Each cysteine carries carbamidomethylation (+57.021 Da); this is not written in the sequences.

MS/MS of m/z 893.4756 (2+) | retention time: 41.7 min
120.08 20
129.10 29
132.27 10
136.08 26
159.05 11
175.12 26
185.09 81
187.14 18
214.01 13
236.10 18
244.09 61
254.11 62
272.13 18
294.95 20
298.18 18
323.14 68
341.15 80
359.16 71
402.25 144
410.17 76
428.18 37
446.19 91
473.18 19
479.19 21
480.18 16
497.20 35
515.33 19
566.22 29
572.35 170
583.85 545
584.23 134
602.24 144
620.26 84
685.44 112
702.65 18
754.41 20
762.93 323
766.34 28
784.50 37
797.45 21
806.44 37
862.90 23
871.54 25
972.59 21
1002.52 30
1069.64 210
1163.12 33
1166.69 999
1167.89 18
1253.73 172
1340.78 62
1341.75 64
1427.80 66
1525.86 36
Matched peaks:
175.12	y1+
402.25	y4+
515.33	y5+
572.35	y6+
685.44	y7+
784.50	y8+
871.54	y9+
972.59	y10+
1069.64	y11+
1166.69	y12+
583.85	y12++
1253.73	y13+
1427.80	y15+
762.93	y16++
806.44	y17++
359.16	b4+
446.19	b5+
620.26	b7+
754.41	y16-NH3++
244.09	b3-H2O+
341.15	b4-H2O+
428.18	b5-H2O+
602.24	b7-H2O+
185.09	int SP
254.11	int SSP-H2O
272.13	int SSP
Possible sequences: {"SSSPSSSPPTSVLGLGGLR": "99%"}
Molecular formula: C75H128N22O28
Calculated monoisotopic mass: 1784.9268 Da
Precursor mass error: +5.5 ppm
Bonds covered: 15 of 18
Species: Homo sapiens
Measured neutral mass: 1784.937 Da
Order not fixed by the main ion series: G16-L18

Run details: Sample species: Homo sapiens. Fragmentation type: HCD.